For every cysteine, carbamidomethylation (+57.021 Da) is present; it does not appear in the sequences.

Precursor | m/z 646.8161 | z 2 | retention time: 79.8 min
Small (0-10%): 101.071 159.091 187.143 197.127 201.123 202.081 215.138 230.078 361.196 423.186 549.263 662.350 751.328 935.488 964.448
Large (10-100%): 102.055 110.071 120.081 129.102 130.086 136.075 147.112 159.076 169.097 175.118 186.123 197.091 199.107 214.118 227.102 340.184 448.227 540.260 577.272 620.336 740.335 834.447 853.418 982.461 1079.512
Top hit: VNPELYESWR
Certainty: almost certain, 99%
Competing matches: none close
PTMs: none
Formula: C59H85N15O18
Calculated monoisotopic mass: 1291.6197 Da
Explained intensity: 71%
Bond coverage: 8 of 9
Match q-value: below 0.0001
Source protein: ABCC9 (MEDL_63828, A0A8S3VBW3)
Protein's organism: Mytilus edulis
Observed mass: 1291.618 Da
Peaks accounted for:
102.055 → immonium E
136.075 → immonium Y
159.091 → immonium W
175.118 → y1+
186.123 → a2+
197.091 → b2-NH3+
199.107 → int. PE-CO
214.118 → b2+
227.102 → int. PE
340.184 → int. PEL
361.196 → y2+
423.186 → b4-NH3+
448.227 → y3+
540.260 → y8++
577.272 → y4+
740.335 → y5+
853.418 → y6+
964.448 → y7-H2O+
982.461 → y7+
1079.512 → y8+

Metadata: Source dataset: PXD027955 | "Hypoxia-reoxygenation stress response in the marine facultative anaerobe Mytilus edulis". organism=Mytilus edulis. Experimental condition: material: digestive gland mitochondria; extract: phosphoprotein enrichment; treatment: normoxic control. Proteins were subjected to digestion with trypsin. The mass spectrometer was Q Exactive.